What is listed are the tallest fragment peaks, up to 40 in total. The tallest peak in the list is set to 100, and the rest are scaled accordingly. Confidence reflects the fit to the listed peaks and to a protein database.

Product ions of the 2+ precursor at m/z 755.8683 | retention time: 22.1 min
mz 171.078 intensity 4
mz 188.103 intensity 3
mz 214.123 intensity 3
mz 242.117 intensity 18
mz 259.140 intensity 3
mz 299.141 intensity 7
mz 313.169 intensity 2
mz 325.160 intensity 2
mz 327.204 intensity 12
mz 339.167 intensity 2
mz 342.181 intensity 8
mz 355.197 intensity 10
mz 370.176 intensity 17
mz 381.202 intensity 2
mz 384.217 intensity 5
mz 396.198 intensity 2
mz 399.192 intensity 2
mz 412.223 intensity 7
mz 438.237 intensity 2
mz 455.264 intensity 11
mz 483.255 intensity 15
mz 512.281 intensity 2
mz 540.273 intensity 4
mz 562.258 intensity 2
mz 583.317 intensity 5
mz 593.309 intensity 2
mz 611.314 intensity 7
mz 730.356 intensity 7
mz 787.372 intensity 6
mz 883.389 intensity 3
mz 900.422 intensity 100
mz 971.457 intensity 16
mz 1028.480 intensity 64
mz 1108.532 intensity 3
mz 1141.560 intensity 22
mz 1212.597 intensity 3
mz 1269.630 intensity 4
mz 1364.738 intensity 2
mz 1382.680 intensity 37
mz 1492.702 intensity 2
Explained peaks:
900.42  y10
1028.48  y12
1382.68  y16
1141.56  y13
242.12  b3
370.18  b5
971.46  y11
483.26  b6
455.26  a6
355.20  internal-P(+15.99)GAI
342.18  a5
412.22  internal-P(+15.99)GAIG
611.31  b8
730.36  y8
787.37  y9
171.08  internal-P(+15.99)G
540.27  b7
1269.63  y15
883.39  y10-NH3
1212.60  y14
593.31  b8-H2O
562.26  y6
339.17  internal-AP(+15.99)GP
512.28  a7
Best hit: GAP(+15.99)GAIGAP(+15.99)GPAGASGDR (0.90)
Mods: oxidation on P3 and oxidation on P9
Molecular formula: C61H99N21O24
Calculated monoisotopic mass: 1509.7172 Da
Error: +3.2 ppm
Bond coverage: 10 of 17
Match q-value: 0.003
Neutral mass: 1509.722 Da

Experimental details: The sample analysed here came from Rattus norvegicus. Proteins were proteolysed with trypsin. Measurements were performed with impact II as the instrument.